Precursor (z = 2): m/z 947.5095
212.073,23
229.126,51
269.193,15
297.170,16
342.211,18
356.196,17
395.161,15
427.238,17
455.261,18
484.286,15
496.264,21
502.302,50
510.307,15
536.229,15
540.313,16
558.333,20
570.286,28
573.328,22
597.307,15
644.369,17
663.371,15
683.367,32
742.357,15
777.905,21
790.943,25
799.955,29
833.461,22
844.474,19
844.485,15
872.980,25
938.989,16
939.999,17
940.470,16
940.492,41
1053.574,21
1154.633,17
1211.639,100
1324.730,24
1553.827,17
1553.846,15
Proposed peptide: DLINNLGTIAKSGTKAFM (confidence 0.99)
Formula: C83H140N22O26S
Theoretical neutral mass: 1893.0030 Da
Bond coverage: 9 of 17
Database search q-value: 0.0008
Peptide ends: one end was not made by the enzyme
Residues whose order the peaks leave open: D1-L2, I3-N5, A10-G13, K15-F17
Explained peaks: 1211.639 (y(12)), 940.492 (y(9)), 683.367 (b(6)), 570.286 (b(5)), 790.943 (b(16)-NH3++), 872.980 (b(17)++), 1324.730 (y(13)), 833.461 (y(16)++), 496.264 (y(4)), 1053.574 (y(10)), 455.261 (internal LINN), 1154.633 (y(11)), 938.989 (parent-NH3++), 597.307 (y(5))

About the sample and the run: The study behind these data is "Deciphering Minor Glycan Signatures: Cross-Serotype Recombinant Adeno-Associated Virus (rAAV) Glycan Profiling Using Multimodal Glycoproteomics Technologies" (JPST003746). The sample: organism: adeno-associated virus (recombinant vector); strain: AAV serotype 5; material: purified recombinant AAV vector preparation. Protease: Asp-N. The experiment used timsTOF fleX MALDI-2 as its mass spectrometer.